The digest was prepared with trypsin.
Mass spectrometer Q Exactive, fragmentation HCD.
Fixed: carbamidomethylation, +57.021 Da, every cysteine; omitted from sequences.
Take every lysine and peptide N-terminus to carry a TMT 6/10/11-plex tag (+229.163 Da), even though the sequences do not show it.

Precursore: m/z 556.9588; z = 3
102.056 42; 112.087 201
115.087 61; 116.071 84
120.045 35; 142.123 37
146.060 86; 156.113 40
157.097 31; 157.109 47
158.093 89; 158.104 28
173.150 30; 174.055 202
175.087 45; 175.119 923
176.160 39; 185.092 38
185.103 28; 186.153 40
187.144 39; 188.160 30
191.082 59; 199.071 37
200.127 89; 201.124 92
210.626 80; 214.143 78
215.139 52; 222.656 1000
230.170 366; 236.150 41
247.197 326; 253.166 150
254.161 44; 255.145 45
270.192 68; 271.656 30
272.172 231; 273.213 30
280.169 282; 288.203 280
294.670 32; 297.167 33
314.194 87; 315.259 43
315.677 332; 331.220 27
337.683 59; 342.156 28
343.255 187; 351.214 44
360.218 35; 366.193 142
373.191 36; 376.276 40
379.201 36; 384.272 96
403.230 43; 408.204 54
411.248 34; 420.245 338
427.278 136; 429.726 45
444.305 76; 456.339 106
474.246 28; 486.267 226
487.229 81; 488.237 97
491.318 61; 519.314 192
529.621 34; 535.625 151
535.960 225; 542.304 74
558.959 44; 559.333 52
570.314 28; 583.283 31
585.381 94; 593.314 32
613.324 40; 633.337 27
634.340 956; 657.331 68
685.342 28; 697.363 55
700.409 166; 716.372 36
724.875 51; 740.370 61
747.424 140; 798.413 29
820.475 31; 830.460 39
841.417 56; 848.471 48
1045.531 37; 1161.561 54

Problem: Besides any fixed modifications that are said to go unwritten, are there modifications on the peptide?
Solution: Yes. Modification list: oxidation to kynurenine on W1 and oxidation on M6.

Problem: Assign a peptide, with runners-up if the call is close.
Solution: W[Trp->Kynurenin]VDLTM[Oxidation]DDIRR, 90%

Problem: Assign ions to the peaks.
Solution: immonium R-NH3 = 112.087 | y1-H2O = 157.109 | y1-NH3 = 158.093 | y1 = 175.119 | internal LT-CO = 187.144 | y3-NH3++ = 214.143 | internal LT = 215.139 | y3++ = 222.656 | intact tag = 230.170 | internal IR = 270.192 | y4-NH3++ = 271.656 | y4++ = 280.169 | y2-NH3 = 314.194 | y2 = 331.220 | y5++ = 337.683 | b1 = 420.245 | y3-NH3 = 427.278 | y3 = 444.305 | a2 = 491.318 | b2 = 519.314 | p-CH4SO+++ = 535.625 | p-CH4SO+++ iso1 = 535.960 | y4-NH3 = 542.304 | y4 = 559.333 | b3 = 634.340 | y5-NH3 = 657.331 | b4 = 747.424 | a5 = 820.475 | b5-H2O = 830.460 | b5 = 848.471 | b8-CH4SO = 1161.561

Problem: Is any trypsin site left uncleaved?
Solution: Uncut after R10; total 1.

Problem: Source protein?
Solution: Phosphatidylinositol transfer protein alpha isoform (Pitpna, P53810), residues 236 to 246.